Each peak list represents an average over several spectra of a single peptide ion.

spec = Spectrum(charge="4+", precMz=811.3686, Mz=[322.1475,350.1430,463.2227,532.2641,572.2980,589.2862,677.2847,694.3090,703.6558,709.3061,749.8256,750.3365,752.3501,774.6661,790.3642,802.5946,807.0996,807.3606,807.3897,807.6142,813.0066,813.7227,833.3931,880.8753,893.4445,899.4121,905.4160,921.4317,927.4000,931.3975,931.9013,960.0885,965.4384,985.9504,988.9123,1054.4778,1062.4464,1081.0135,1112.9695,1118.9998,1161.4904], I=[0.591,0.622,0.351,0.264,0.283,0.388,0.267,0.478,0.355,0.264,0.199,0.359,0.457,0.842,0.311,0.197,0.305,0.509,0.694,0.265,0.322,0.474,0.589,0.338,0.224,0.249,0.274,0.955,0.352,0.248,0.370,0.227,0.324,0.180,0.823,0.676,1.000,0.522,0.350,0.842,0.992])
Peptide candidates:
1. WYISSGLNPTFDTFDC(cam)QLHEFHVEGDK (prob. 99%)
Molecular formula: C147H204N36O46S | Monoisotopic mass: 3241.4451 Da | Share of listed intensity explained: 61% | Residues whose order the peaks leave open: W1-Y2, S4-G6, F14-D15, C16-K27
Explained peaks: y12++ at 749.8256; y14++ at 880.8753; y15++ at 931.3975; y16++ at 988.9123; y17++ at 1062.4464; y18++ at 1112.9695; y19++ at 1161.4904; y19+++ at 774.6661; y24+++ at 927.4000; b2 at 350.1430; b3 at 463.2227; b6 at 694.3090; b7 at 807.3897; b8 at 921.4317; a2 at 322.1475; a8 at 893.4445; p-NH3++++ at 807.0996; PTFDTF internal at 709.3061; y12++ iso1 at 750.3365; p-NH3++++ iso1 at 807.3606; p-NH3++++ iso2 at 807.6142; y15++ iso1 at 931.9013

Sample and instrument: Species of origin: Zea mays. Peptides were fragmented with CID.